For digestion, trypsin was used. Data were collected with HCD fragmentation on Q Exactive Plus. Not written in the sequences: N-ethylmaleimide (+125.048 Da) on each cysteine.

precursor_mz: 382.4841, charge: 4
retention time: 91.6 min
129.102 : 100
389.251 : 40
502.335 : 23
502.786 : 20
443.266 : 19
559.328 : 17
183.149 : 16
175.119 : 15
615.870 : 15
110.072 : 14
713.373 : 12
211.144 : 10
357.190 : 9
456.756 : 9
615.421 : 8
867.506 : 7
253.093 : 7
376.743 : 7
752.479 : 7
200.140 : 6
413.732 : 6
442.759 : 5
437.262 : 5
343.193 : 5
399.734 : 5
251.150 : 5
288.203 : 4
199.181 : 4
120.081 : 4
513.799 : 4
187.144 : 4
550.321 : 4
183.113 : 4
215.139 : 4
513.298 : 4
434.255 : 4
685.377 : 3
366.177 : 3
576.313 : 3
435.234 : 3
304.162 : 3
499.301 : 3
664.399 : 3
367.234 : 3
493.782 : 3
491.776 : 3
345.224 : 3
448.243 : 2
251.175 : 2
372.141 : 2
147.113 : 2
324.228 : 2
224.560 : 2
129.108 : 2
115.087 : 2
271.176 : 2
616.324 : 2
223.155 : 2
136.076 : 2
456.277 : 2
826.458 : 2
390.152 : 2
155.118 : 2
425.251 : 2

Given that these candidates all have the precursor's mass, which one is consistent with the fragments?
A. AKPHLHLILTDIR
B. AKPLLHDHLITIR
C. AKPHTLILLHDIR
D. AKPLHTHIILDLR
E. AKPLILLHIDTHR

The answer is B, AKPLLHDHLITIR. b and y ions that find a matching peak: 8 for A, 17 for B, 7 for C, 8 for D and 7 for E.

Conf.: confident
Fragment ions:
- y3, 389.25
- y4, 502.34
- y8(2+), 502.79
- y11(3+), 443.27
- y9(2+), 559.33
- internal-PL-CO, 183.15
- y1, 175.12
- y10(2+), 615.87
- immonium H, 110.07
- internal-PLLHDH, 713.37
- internal-PL, 211.14
- b8(2+), 456.76
- y5, 615.42
- y7, 867.51
- internal-HD, 253.09
- y6(2+), 376.74
- y6, 752.48
- b2, 200.14
- internal-LH, 251.15
- y2, 288.20
- b9(2+) isotope, 513.80
- internal-IT-CO, 187.14
- y9-H2O(2+), 550.32
- b2-NH3, 183.11
- internal-IT, 215.14
- b9(2+), 513.30
- y7(2+), 434.26
- internal-LHD, 366.18
- internal-PLLHD, 576.31
- y11(2+), 664.40
- y8-H2O(2+), 493.78
- b8-NH3(2+), 448.24
- internal-PLL, 324.23
- y2-NH3, 271.18
- internal-LH-CO, 223.16
- internal-HDH, 390.15
- y7-H2O(2+), 425.25